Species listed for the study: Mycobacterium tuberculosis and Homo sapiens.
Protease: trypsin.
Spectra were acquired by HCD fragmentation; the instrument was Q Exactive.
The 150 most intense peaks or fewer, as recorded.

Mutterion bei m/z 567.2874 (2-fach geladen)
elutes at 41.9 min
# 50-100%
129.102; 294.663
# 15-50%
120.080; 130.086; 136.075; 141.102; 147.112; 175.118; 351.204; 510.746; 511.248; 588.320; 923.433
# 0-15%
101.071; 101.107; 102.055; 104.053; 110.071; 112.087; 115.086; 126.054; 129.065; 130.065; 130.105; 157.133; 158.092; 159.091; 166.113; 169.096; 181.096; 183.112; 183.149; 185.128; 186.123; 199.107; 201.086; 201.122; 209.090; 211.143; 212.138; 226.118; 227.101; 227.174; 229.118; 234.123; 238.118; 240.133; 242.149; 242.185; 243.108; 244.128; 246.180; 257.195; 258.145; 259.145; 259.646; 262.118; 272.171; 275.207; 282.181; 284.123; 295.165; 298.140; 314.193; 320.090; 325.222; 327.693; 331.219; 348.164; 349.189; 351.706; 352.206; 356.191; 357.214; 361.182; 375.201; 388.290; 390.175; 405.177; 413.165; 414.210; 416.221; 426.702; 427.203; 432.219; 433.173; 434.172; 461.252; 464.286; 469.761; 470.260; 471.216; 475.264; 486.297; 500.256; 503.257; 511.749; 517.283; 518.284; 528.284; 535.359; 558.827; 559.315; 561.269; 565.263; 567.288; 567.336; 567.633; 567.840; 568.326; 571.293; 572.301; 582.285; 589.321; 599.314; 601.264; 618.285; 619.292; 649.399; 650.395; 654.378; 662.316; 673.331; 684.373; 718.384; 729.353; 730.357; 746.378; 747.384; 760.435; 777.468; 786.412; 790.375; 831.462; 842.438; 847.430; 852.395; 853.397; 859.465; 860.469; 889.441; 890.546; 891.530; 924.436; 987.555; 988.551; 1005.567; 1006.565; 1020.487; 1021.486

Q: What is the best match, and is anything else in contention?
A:
  IPAC(+47.98)IAGERR: probable

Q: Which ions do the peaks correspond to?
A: [(102.06, "imm(E)"), (112.09, "imm(R-NH3)"), (158.09, "y1-NH3"), (175.12, "y1"), (183.15, "a2"), (211.14, "b2"), (242.15, "internal IAG"), (282.18, "b3"), (294.66, "y5^2"), (295.17, "y5^2 M+1"), (314.19, "y2-NH3"), (320.09, "internal PAC(+47.98)"), (331.22, "y2"), (351.20, "y6^2"), (351.71, "y6^2 M+1"), (352.21, "y6^2 M+2"), (405.18, "a4"), (414.21, "internal AGER"), (426.70, "y7^2"), (427.20, "y7^2 M+1"), (433.17, "b4"), (434.17, "b4 M+1"), (500.26, "y4-NH3"), (510.75, "y9^2"), (511.25, "y9^2 M+1"), (511.75, "y9^2 M+2"), (517.28, "y4"), (518.28, "y4 M+1"), (567.29, "parent^2"), (571.29, "y5-NH3"), (572.30, "y5-NH3 M+1"), (588.32, "y5"), (589.32, "y5 M+1"), (684.37, "y6-NH3"), (852.40, "y7"), (853.40, "y7 M+1"), (923.43, "y8"), (924.44, "y8 M+1"), (1020.49, "y9"), (1021.49, "y9 M+1")]

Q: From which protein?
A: Neutrophil defensin 3 (DEFA3, P59666, Homo sapiens), residues 70 to 79; number of other genes with the same peptide: 1.

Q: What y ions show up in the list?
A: y1, y2, y4, y5, y6, y7, y8 and y9.